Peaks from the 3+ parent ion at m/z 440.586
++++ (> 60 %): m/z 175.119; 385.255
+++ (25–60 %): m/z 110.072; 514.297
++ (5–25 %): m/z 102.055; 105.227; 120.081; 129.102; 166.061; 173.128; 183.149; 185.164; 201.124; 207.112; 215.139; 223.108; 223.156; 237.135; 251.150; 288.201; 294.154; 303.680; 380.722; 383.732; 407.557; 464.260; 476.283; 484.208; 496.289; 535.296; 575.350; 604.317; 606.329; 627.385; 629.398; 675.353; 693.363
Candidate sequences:
1) GVHVAAASLEPLR, probability 0.99
Modified residues: none; Chemical formula: C58H98N18O17; Matched intensity: 68%; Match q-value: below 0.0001; Measured neutral mass: 1318.736 Da; Order not shown by the fragments: G1-H3, V4-A5
Explained peaks: 175.119 (y1), 288.201 (y2), 385.255 (y3), 514.297 (y4), 627.385 (y5), 294.154 (b3), 464.260 (b5), 535.296 (b6), 606.329 (b7), 693.363 (b8), 496.289 (y4-18), 675.353 (b8-18), 129.102 (a2), 173.128 (internal SL-28), 201.124 (internal SL), 237.135 (internal VH), 102.055 (immonium E), 110.072 (immonium H)

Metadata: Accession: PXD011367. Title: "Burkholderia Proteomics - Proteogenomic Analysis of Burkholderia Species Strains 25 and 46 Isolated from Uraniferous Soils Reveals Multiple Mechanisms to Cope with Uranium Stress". Sample organism: Burkholderia sp. H5.7(2011). Sample conditions: strain: SRS-46; genome: SAMN08567954; material: cells; treatment: uranyl nitrate; dose: 1000 µM uranium; time: 1 day; medium: 4 M medium with 0.04% yeast extract. Digestion protease: trypsin. Spectra were acquired on Q Exactive.